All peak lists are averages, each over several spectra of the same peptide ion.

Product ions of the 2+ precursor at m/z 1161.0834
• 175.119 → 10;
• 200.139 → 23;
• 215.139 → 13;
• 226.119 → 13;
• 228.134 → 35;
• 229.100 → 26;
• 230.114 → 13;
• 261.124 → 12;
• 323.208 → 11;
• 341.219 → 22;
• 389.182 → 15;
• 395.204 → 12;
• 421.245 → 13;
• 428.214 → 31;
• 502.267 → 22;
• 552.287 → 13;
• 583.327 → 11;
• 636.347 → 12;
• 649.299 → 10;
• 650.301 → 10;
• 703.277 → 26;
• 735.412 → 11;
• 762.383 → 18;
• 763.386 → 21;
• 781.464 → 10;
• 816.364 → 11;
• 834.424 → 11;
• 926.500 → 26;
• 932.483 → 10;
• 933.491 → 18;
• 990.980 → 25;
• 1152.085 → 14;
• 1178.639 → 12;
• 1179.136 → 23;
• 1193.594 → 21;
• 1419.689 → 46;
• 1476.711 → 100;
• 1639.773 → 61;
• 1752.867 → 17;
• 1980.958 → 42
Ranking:
#1 QVLPMLYGPEGSANEVLQGYR | 0.99
Modifications: none
Calculated mass: 2320.1522 Da
Cleavages seen: 11 of 20
From protein: Cell division protein FtsQ (ftsQ, P06136)
Position in protein: 155-175
Protein's organism: Escherichia coli
Annotation:
- y1, 175.119
- a2, 200.139
- b2, 228.134
- int(PM), 229.100
- b3-H2O, 323.208
- b3, 341.219
- y3, 395.204
- b4-NH3, 421.245
- b5-NH3, 552.287
- y5, 636.347
- y6, 735.412
- y18(2+), 990.980
- precursor-H2O(2+), 1152.085
- y11, 1193.594
- y13, 1419.689
- y14, 1476.711
- y15, 1639.773
- y16, 1752.867
- y18, 1980.958

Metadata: The material is from Escherichia coli. Fragmented by HCD.